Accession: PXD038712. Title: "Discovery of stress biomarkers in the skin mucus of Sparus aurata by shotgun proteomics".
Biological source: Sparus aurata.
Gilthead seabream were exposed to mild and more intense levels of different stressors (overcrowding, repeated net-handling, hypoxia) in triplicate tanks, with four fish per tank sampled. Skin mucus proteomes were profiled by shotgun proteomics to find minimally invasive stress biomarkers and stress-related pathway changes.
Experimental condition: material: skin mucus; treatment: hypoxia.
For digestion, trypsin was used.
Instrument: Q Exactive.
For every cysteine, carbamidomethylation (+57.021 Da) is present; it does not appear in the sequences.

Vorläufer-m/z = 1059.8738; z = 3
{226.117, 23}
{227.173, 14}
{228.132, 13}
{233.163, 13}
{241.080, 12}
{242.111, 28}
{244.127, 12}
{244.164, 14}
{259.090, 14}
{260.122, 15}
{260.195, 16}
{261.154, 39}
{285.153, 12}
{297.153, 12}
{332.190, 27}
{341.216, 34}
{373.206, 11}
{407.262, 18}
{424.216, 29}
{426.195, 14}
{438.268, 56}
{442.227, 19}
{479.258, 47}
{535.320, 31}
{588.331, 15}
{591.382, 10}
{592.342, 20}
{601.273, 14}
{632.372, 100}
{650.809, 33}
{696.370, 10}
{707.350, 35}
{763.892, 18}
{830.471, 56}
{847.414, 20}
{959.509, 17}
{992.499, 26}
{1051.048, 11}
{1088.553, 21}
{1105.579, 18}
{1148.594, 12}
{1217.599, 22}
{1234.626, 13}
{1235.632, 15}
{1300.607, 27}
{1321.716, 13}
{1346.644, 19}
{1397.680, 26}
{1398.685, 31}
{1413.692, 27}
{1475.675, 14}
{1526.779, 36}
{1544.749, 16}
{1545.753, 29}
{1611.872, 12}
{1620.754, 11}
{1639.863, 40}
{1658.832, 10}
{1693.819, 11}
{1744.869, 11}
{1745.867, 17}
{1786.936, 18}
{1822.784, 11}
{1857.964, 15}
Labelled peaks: [(244.164, "y_2 +PK"), (341.216, "y_3 +P"), (438.268, "y_4 +P"), (535.320, "y_5 +P"), (632.372, "y_6 +P"), (830.471, "y_8 +PT"), (959.509, "y_9 +E"), (1088.553, "y_10 +E"), (1217.599, "y_11 +E"), (1346.644, "y_12 +E"), (1475.675, "y_13 +E"), (1822.784, "y_16 +SEM"), (285.153, "internal-GLN")]
Top hit: VMTTLSVLLGLNLSEMEEEEEPTPPPPPK 0.90
Calculated mass: 3176.5873 Da | Share of listed intensity explained: 29% | Organism: Sparus aurata